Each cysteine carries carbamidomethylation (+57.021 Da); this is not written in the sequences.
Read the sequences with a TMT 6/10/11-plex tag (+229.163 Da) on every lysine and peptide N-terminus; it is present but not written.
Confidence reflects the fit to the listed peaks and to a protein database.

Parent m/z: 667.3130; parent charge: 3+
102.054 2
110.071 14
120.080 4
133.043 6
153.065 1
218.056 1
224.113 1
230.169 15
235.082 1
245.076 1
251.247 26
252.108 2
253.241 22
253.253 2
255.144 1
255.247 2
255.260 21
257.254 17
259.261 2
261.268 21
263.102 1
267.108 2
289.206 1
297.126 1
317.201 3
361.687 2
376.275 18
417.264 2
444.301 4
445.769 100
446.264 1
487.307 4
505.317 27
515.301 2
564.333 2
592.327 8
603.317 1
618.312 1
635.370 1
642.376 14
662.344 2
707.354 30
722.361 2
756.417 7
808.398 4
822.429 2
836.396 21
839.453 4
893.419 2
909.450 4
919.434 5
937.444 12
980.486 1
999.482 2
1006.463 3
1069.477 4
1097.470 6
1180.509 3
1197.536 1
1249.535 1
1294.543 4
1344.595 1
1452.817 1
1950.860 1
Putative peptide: SQFDETCM[Oxidation]NHEK [99%]
PTMs: oxidation on M8; Molecular formula: C77[13C]8H132N20[15N]2O29S2; Monoisotopic mass: 1998.9181 Da; Precursor error: -0.5 ppm; Intensity explained: 47%; Backbone bonds with an ion: 10 of 11; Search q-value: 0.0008; Protein match: Rootletin (MGAL_10B030738, A0A8B6DTX0); Residues: 1161-1172; Protein's organism: Mytilus galloprovincialis; Neutral mass: 1998.917 Da
Peak annotations: 102.054 -> imm(E); 110.071 -> imm(H); 120.080 -> imm(F); 133.043 -> imm(C(cam)); 230.169 -> intact tag; 289.206 -> a1; 317.201 -> b1; 376.275 -> y1; 417.264 -> a2; 487.307 -> y2-H2O; 505.317 -> y2; 564.333 -> a3; 592.327 -> b3; 642.376 -> y3; 707.354 -> b4; 756.417 -> y4; 808.398 -> a5; 836.396 -> b5; 839.453 -> y5-CH4SO; 909.450 -> a6; 919.434 -> b6-H2O; 937.444 -> b6; 999.482 -> y6-CH4SO; 1069.477 -> a7; 1097.470 -> b7; 1180.509 -> b8-CH4SO; 1344.595 -> y9-CH4SO

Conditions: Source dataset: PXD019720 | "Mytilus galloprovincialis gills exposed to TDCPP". Sample from Mytilus galloprovincialis. Experimental condition: run type: fraction series; material: gills; mixed conditions: control, solvent control (acetone) and TDCPP 10 µg/L at 7 and 28 days; extract: high pH reversed-phase peptide fraction; fraction: fraction 3. Digestion was done with trypsin. Acquisition instrument: LTQ Orbitrap Elite.